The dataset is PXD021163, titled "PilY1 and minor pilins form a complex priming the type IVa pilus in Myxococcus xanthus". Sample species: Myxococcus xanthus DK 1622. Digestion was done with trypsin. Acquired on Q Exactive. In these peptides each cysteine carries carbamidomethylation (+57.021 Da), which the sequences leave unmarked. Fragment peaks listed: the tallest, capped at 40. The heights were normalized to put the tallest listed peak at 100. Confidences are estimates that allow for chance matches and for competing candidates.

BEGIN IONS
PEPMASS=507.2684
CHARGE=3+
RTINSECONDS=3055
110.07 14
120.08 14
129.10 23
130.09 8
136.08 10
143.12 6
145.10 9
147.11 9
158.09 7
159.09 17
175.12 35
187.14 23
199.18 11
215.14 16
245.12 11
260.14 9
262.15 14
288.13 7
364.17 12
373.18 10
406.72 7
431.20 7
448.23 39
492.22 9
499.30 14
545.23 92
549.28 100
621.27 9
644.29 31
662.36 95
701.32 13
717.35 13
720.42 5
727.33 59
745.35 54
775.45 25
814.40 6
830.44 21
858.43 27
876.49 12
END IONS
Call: REGSDVTIITWSR
Reliability: 99%
Monoisotopic mass: 1518.7791 Da | Error: +2.8 ppm | Matched intensity: 78% | Bonds covered: 8 of 12 | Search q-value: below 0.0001 | Source protein: Pyruvate dehydrogenase complex, E1 component, pyruvate dehydrogenase, beta subunit (pdhB, Q1D8Y7) | Observed mass: 1518.783 Da | Order not fixed by the main ion series: R1-D5
Annotated peaks:
y4+ 549.28
y5+ 662.36
b5+ 545.23
b7-H2O+ 727.33
b7+ 745.35
y3+ 448.23
y1+ 175.12
b8+ 858.43
y6+ 775.45
TI-CO internal 187.14
a8+ 830.44
imm W 159.09
TI internal 215.14
y2+ 262.15
a7+ 717.35
b7-H2O++ 364.17
y7+ 876.49
y2-NH3+ 245.12
b7++ 373.18
TW-CO internal 260.14
y3-NH3+ 431.20
y1-NH3+ 158.09
TW internal 288.13